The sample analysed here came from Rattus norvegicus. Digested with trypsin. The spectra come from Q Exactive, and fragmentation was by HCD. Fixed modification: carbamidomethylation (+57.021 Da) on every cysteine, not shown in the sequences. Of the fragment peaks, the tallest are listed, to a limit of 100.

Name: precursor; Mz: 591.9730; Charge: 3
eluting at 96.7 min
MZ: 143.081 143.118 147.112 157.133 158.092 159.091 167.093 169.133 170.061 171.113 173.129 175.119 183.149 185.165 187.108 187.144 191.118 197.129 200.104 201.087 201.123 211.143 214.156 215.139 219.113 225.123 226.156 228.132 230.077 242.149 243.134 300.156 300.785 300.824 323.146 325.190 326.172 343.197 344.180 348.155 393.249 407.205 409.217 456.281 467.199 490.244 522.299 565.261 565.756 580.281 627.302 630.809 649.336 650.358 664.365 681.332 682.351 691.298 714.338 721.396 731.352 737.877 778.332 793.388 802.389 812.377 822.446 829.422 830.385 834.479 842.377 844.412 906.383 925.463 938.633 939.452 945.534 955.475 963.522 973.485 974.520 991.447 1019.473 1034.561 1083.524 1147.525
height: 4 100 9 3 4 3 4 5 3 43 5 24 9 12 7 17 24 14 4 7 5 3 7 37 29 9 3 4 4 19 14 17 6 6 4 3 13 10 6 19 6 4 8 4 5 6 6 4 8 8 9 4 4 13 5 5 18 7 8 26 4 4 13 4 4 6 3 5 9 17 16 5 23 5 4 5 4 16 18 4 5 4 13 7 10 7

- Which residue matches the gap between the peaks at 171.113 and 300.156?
  Delta = 129.043; match: glutamate (E) (residue mass 129.043).

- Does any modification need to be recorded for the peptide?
  Yes, report oxidation on M12.

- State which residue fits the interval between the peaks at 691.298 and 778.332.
  The two peaks differ by 87.034; this matches serine (S), residue mass 87.032.

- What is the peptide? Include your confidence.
  GIELTLQIQSHM[+15.9949]TMR (98%)

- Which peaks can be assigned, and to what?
  175.119 [y1+] | 407.205 [y3+] | 691.298 [y5+] | 778.332 [y6+] | 906.383 [y7+] | 1019.473 [y8+] | 1147.525 [y9+] | 630.809 [y10++] | 681.332 [y11++] | 737.877 [y12++] | 802.389 [y13++] | 171.113 [b2+] | 300.156 [b3+] | 158.092 [y1-NH3+] | 490.244 [y4-CH4SO+] | 627.302 [y5-CH4SO+] | 955.475 [y8-CH4SO+] | 1083.524 [y9-CH4SO+] | 565.261 [y9-H2O++] | 565.756 [y9-NH3++] | 649.336 [y11-CH4SO++] | 793.388 [y13-H2O++] | 143.118 [a2+] | 326.172 [internal-ELT-H2O] | 343.197 [internal-TLQ] | 344.180 [internal-ELT] | 456.281 [internal-LTLQ]
Likely interfering peptide: FAELAQIYAR, charge 2, m/z 591.32; its peaks: 219.113 [b2+] | 348.155 [b3+] | 409.217 [y3+] | 522.299 [y4+] | 650.358 [y5+] | 721.396 [y6+] | 834.479 [y7+] | 963.522 [y8+] | 1034.561 [y9+]